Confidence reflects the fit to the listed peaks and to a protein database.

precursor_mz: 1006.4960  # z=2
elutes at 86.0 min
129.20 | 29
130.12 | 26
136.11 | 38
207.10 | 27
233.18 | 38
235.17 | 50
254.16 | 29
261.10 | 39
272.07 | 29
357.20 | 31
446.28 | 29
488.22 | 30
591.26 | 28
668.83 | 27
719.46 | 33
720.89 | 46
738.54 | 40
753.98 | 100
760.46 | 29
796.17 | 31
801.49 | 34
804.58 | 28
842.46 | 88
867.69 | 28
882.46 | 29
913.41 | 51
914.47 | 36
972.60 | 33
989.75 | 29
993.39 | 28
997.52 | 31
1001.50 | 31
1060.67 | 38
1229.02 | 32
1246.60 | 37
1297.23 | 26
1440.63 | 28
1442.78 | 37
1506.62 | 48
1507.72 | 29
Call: SFIGTPYWM(+15.99)APEVAAVEK
Confidence in the match: fairly high, 90%
Could also be: none
Modified residues: oxidation on M9
Precursor mass error: +0.7 ppm
Share of listed intensity explained: 47%
Cleavages seen: 8 of 17
From protein: Mitogen-activated protein kinase kinase kinase kinase 5 (MAP4K5, Q9Y4K4)
Organism: Homo sapiens
Neutral mass: 2010.977 Da
Ions assigned:
129.20 | 29 (y1-H2O)
130.12 | 26 (?)
136.11 | 38 (immonium Y)
207.10 | 27 (a2)
233.18 | 38 (?)
235.17 | 50 (b2)
254.16 | 29 (?)
261.10 | 39 (?)
272.07 | 29 (?)
357.20 | 31 (?)
446.28 | 29 (y4)
488.22 | 30 (b5-H2O)
591.26 | 28 (?)
668.83 | 27 (?)
719.46 | 33 (?)
720.89 | 46 (?)
738.54 | 40 (?)
753.98 | 100 (y13 2+)
760.46 | 29 (?)
796.17 | 31 (?)
801.49 | 34 (?)
804.58 | 28 (y14 2+)
842.46 | 88 (y8)
867.69 | 28 (?)
882.46 | 29 (?)
913.41 | 51 (y9)
914.47 | 36 (y9 isotope)
972.60 | 33 (?)
989.75 | 29 (?)
993.39 | 28 (?)
997.52 | 31 (parent-H2O 2+)
1001.50 | 31 (?)
1060.67 | 38 (y10)
1229.02 | 32 (?)
1246.60 | 37 (y11)
1297.23 | 26 (?)
1440.63 | 28 (?)
1442.78 | 37 (?)
1506.62 | 48 (y13)
1507.72 | 29 (y13 isotope)

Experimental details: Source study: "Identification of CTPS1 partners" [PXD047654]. The sample was taken from Homo sapiens. The study asks which proteins associate with the CTP synthetase CTPS1. GFP-tagged CTPS1 or GFP alone was stably expressed in CTPS1-knockout HEK293T cells and pulled down with anti-GFP beads for interactor identification by LC-MS/MS, with four independent samples per bait. The sample: strain: HEK293T; material: cells; extract: GFP-Trap immunoprecipitate, on-bead tryptic digest. Proteolytic enzyme: trypsin. Instrument: Orbitrap Fusion (fragmentation by HCD). The fragment scans are low resolution (about ±0.5 m/z).